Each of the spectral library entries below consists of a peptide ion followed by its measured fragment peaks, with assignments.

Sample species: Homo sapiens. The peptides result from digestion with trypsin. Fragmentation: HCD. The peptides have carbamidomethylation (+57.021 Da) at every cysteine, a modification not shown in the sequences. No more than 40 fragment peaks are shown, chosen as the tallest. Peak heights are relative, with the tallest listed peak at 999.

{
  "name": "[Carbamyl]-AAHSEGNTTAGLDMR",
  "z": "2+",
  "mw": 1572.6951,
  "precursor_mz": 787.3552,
  "mz_values": [110.071, 115.051, 175.119, 209.103, 225.098, 280.139, 295.150, 306.158, 323.145, 367.171, 410.177, 421.185, 521.209, 539.219, 591.290, 596.241, 662.328, 685.807, 694.813, 710.280, 721.325, 730.331, 748.328, 756.844, 763.375, 765.850, 769.323, 769.839, 770.329, 778.351, 778.844, 864.425, 978.464, 1035.486, 1083.470, 1164.528, 1233.559, 1234.546, 1251.559, 1268.547],
  "intensity_values": [567, 46, 111, 119, 80, 136, 198, 999, 477, 44, 216, 91, 98, 133, 128, 61, 105, 195, 690, 55, 121, 294, 56, 178, 115, 651, 47, 101, 95, 448, 604, 119, 90, 354, 46, 290, 60, 53, 716, 131],
  "ion": ["Imm-H", "b1", "y1", "internal-AH", "internal-HS", "", "a3", "y2", "b3", "", "b4", "y3", "b5-H2O", "b5", "y5", "b6", "y6", "y13-H2O(2+)", "y13(2+)", "b7", "y14-H2O(2+)", "y14(2+)", "", "", "y7", "", "", "", "", "p-H2O(2+)", "p-NH3(2+)", "y8", "y9", "y10", "", "y11", "y12-H2O", "", "y12", "b13"]
}
Assignment confidence: 99%

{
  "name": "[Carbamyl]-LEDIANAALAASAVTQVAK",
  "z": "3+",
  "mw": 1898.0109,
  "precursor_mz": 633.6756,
  "mz_values": [102.055, 115.050, 120.081, 129.102, 147.112, 157.097, 173.055, 201.087, 218.150, 219.149, 244.092, 257.123, 286.139, 304.096, 358.160, 391.159, 401.166, 514.249, 546.326, 577.316, 645.391, 662.396, 662.870, 663.396, 676.386, 677.875, 712.405, 716.427, 727.413, 770.363, 786.441, 789.470, 800.944, 801.448, 803.459, 848.496, 849.500, 874.496, 945.534, 1058.616],
  "intensity_values": [241, 468, 387, 999, 218, 825, 399, 174, 146, 148, 349, 169, 152, 265, 240, 232, 447, 163, 270, 137, 376, 239, 174, 309, 169, 240, 133, 277, 180, 169, 163, 205, 146, 205, 486, 180, 350, 567, 471, 233],
  "ion": ["Imm-E", "", "", "a1", "y1", "b1", "", "", "y2", "", "", "internal-ANA", "b2", "", "internal-EDI", "", "b3", "b4", "y5", "", "y6", "", "", "", "", "", "", "y7", "", "b7", "", "", "", "", "y8", "", "", "y9", "y10", "y11"]
}
Assignment confidence: 99%

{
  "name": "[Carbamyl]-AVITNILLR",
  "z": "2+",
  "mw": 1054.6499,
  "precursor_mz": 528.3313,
  "mz_values": [102.055, 104.053, 115.050, 120.081, 129.102, 143.117, 147.112, 169.133, 171.112, 175.118, 185.164, 186.123, 187.143, 197.129, 201.123, 213.160, 214.118, 215.102, 215.139, 216.097, 229.117, 288.202, 299.206, 327.201, 329.181, 401.286, 410.239, 421.775, 428.250, 442.264, 462.306, 514.369, 628.412, 655.368, 712.437, 729.459, 824.530, 825.522, 842.543, 941.613],
  "intensity_values": [23, 30, 179, 83, 27, 96, 23, 29, 54, 149, 79, 151, 46, 37, 35, 33, 732, 25, 60, 33, 23, 130, 40, 130, 50, 120, 34, 26, 31, 34, 25, 78, 296, 35, 36, 999, 24, 36, 666, 72],
  "ion": ["", "", "b1", "", "", "", "", "", "", "y1", "internal-VI-CO", "a2", "internal-IT-CO", "internal-IT-H2O", "", "internal-VI", "b2", "", "internal-IT", "internal-TN", "", "y2", "a3", "b3", "internal-ITN", "y3", "b4-H2O", "y7(2+)", "b4", "internal-ITNI", "y8-H2O(2+)", "y4", "y5", "", "y6-NH3", "y6", "y7-H2O", "y7-NH3", "y7", "y8"]
}
Assignment confidence: 99%

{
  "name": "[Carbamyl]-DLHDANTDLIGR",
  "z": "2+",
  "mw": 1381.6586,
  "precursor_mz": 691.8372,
  "mz_values": [110.071, 130.065, 136.075, 159.091, 173.055, 175.118, 201.123, 232.140, 251.149, 253.092, 262.150, 272.174, 286.139, 345.223, 366.177, 371.227, 381.186, 409.181, 458.307, 524.208, 547.769, 556.276, 595.244, 612.819, 670.332, 674.380, 682.825, 683.321, 718.381, 788.424, 821.342, 847.424, 859.461, 887.893, 925.358, 974.487, 984.404, 1010.489, 1097.513, 1111.548],
  "intensity_values": [653, 76, 137, 63, 141, 110, 82, 143, 171, 140, 62, 71, 321, 72, 129, 72, 85, 209, 261, 206, 82, 999, 67, 548, 548, 87, 110, 438, 71, 229, 185, 80, 456, 121, 70, 957, 195, 72, 139, 125],
  "ion": ["Imm-H", "", "", "", "", "y1", "", "y2", "internal-LH", "internal-HD", "", "", "", "y3", "internal-LHD", "", "a3", "b3", "y4", "b4", "", "y10(2+)", "b5", "y11(2+)", "", "y6", "p-H2O(2+)", "p-NH3(2+)", "", "y7", "", "", "y8", "", "b8", "y9", "", "", "", "y10"]
}
Assignment confidence: 99%